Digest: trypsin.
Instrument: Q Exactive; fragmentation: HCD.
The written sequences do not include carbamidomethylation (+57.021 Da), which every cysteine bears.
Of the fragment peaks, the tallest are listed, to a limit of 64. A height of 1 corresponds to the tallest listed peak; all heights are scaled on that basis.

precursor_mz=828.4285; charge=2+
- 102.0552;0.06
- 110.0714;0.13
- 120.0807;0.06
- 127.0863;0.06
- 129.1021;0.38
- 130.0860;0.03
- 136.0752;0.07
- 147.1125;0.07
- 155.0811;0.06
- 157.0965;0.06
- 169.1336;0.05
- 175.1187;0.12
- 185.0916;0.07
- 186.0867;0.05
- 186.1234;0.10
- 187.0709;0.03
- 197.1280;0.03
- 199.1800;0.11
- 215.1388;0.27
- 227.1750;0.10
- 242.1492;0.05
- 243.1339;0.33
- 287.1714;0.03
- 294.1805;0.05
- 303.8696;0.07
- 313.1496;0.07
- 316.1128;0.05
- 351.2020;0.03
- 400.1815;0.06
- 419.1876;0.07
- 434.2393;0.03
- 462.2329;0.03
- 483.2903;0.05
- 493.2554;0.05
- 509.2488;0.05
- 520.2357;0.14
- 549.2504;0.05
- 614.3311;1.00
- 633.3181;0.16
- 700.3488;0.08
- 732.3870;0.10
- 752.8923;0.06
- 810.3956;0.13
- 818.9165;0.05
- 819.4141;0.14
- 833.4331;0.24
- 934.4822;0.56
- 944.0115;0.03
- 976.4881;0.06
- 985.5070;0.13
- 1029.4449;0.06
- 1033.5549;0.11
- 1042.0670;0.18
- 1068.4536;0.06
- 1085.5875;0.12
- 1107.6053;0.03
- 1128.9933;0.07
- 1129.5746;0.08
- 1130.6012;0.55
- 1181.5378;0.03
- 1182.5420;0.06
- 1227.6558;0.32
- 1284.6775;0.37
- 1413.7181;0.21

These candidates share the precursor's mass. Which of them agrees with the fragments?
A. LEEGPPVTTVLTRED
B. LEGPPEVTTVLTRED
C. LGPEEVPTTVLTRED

A = LEEGPPVTTVLTRED. Per candidate, the matched b and y ions number 13 for A, 9 for B and 7 for C.

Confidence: very strong
Peaks accounted for: 102.0552 E immonium; 127.0863 internal GP-CO; 155.0811 internal GP; 169.1336 internal PV-CO; 187.0709 internal EG; 197.1280 internal PV; 215.1388 a2; 243.1339 b2; 294.1805 internal PPV; 316.1128 internal EEG; 351.2020 internal GPPV; 419.1876 y3; 520.2357 y4; 614.3311 y11(2+); 633.3181 y5; 732.3870 y6; 819.4141 precursor-H2O(2+); 833.4331 y7; 934.4822 y8; 1033.5549 y9; 1130.6012 y10; 1227.6558 y11; 1284.6775 y12; 1413.7181 y13